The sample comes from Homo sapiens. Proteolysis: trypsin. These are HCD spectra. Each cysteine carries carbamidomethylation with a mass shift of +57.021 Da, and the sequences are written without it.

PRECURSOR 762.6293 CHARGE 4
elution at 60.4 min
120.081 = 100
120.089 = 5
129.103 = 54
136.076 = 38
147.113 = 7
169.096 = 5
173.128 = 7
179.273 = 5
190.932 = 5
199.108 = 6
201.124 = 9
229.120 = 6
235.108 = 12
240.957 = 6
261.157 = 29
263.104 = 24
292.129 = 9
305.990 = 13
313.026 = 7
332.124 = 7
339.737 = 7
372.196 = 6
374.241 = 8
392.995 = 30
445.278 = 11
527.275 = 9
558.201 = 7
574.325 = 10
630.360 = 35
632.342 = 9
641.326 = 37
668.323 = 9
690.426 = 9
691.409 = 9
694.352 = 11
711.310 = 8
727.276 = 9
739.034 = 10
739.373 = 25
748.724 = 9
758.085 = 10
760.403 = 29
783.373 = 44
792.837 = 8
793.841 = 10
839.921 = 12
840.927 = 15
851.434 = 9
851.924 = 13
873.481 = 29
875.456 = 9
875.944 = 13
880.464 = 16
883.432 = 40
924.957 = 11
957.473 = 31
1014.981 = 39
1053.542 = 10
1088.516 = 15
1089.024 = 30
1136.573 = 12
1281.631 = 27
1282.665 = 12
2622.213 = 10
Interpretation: IKENFQIFDFSLTEEEM[+15.9949]KDIEALNK (0.99)
Mods: oxidation on M17
Calculated monoisotopic mass: 3046.4845 Da
Error: +1.2 ppm
Organism: Homo sapiens
Precursor neutral mass: 3046.488 Da
Stretches of unproven order: I1-F5, F8-F10, T13-E14, E15-I20
Fragment assignments:
- 120.081: F immonium
- 129.103: y1-H2O
- 147.113: y1
- 261.157: y2
- 372.196: b6-NH3^2
- 374.241: y3
- 445.278: y4
- 574.325: y5
- 632.342: b5
- 668.323: y11^2
- 760.403: b6
- 783.373: y13^2
- 839.921: y14^2
- 851.434: y15-CH4SO^2
- 873.481: b7
- 883.432: y15^2
- 1282.665: b10